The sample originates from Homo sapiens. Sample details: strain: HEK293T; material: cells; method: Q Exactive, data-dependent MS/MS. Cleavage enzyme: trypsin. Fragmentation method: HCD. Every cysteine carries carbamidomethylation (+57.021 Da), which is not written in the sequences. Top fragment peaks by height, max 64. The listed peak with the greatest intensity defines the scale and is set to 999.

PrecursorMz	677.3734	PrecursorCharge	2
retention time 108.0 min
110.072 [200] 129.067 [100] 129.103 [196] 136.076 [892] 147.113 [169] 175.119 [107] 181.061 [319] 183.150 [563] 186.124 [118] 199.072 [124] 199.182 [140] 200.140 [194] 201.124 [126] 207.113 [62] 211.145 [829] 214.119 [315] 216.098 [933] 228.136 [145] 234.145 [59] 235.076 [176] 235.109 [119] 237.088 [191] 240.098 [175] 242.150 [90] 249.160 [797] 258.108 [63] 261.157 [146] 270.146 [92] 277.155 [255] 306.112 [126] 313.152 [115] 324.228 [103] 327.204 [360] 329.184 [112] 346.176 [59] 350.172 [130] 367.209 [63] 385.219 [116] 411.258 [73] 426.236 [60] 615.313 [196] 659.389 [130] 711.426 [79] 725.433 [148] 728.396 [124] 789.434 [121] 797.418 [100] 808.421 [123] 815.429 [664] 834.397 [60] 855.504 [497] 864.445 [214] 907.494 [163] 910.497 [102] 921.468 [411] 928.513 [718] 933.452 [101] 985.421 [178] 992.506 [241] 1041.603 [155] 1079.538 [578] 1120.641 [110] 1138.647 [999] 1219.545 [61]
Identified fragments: 110.072 [imm(H)] | 129.103 [y1-H2O] | 147.113 [y1] | 199.072 [b2-NH3] | 216.098 [b2] | 313.152 [b3] | 324.228 [int PLI] | 367.209 [y3-H2O] | 385.219 [y3] | 411.258 [int PLIS] | 426.236 [b4] | 615.313 [y5] | 728.396 [y6] | 797.418 [y7-H2O] | 815.429 [y7] | 910.497 [y8-H2O] | 928.513 [y8] | 1041.603 [y9] | 1120.641 [y10-H2O] | 1138.647 [y10]
Candidates, best first: {"SQPLISLTEHTK": "99%"}
Modifications: none
Molecular formula: C59H100N16O20
Bonds covered: 8 of 11
Protein: WD repeat-containing protein 76 (WDR76, Q9H967)
Protein positions: 485-496
Protein's organism: Homo sapiens
Neutral mass: 1352.732 Da